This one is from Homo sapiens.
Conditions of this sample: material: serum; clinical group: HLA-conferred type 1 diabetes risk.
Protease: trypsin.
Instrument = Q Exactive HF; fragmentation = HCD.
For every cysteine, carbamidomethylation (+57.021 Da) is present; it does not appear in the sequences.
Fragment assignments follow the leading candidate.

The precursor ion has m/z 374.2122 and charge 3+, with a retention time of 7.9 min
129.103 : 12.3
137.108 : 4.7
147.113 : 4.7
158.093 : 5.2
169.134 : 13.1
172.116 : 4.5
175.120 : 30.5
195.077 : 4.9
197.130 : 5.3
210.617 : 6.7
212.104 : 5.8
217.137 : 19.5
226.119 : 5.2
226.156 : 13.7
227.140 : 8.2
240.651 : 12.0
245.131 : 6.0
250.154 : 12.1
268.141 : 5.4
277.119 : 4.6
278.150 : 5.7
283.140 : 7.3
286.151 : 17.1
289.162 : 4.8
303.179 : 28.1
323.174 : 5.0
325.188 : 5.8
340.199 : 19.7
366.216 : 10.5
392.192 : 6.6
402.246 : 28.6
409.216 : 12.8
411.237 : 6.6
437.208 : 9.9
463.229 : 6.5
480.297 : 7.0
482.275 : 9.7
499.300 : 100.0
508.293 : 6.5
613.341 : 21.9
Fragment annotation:
175.120  y1
303.179  y2
402.246  y3
499.300  y4
250.154  y4²⁺
613.341  y5
226.156  b2
340.199  b3
508.293  b5
158.093  y1-NH3
286.151  y2-NH3
482.275  y4-NH3
323.174  b3-NH3
210.617  b4-NH3²⁺
480.297  a5
169.134  internal-PV-CO
197.130  internal-PV
212.104  internal-NP
283.140  internal-NPA
325.188  internal-PVQ
411.237  internal-KNPA
Top hit: PKNPANPVQR - firm, 99%
Mods: none; Chemical formula: C48H81N17O14; Theoretical neutral mass: 1119.6149 Da; Error: -0.1 ppm; Bonds covered: 7 of 9; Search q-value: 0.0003; Neutral mass: 1119.615 Da